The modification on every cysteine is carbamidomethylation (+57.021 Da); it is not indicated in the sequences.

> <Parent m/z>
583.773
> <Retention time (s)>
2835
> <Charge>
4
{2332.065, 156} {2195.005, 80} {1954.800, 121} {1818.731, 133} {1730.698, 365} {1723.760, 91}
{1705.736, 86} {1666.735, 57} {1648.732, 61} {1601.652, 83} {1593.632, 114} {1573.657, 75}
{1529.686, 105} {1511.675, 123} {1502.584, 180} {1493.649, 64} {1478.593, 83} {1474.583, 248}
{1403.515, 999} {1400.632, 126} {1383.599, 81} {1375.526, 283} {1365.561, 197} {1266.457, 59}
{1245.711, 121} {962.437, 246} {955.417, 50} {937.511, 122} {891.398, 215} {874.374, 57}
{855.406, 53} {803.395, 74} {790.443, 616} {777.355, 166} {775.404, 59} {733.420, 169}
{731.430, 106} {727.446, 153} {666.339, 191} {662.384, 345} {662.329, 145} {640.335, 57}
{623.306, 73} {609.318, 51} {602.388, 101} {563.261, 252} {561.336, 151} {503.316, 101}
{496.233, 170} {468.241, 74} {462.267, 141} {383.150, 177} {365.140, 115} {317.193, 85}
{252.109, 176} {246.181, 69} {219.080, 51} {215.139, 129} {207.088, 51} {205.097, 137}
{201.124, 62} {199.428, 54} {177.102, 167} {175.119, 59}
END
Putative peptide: HNMILGHESCGEVVEVGSLVK with a calcium ion in place of two protons (+37.947 Da); the site is not settled
ID confidence: fairly high
Source protein: NAD(P)-dependent alcohol dehydrogenase (adh, A0A0B7H1Q9) | Location: 53-73 | Precursor neutral mass: 2331.063 Da
Peak annotations: y2 at 246.181, y5 at 503.316, y6 at 602.388, y7 at 731.430, y13 at 1400.632, y14 at 1529.686, y15 at 1666.735, y16 at 1723.760, y20 at 2195.005, b2 at 252.109, b3 at 383.150, b4 at 496.233, b5 at 609.318, b6 at 666.339, b7 at 803.395, b12 at 1403.515, b13 at 1502.584, b14 at 1601.652, b15 at 1730.698, y4-NH3++ at 215.139, y14-H2O at 1511.675, y15-H2O at 1648.732, b3-H2O at 365.140, a4 at 468.241, a7 at 775.404, a12 at 1375.526, a13 at 1474.583, a14 at 1573.657, precursor at 2332.065, int SL at 201.124

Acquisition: Sample conditions: organism: Treponema phagedenis; material: cell pellet. Digestion enzyme: trypsin. Source instrument: Q Exactive.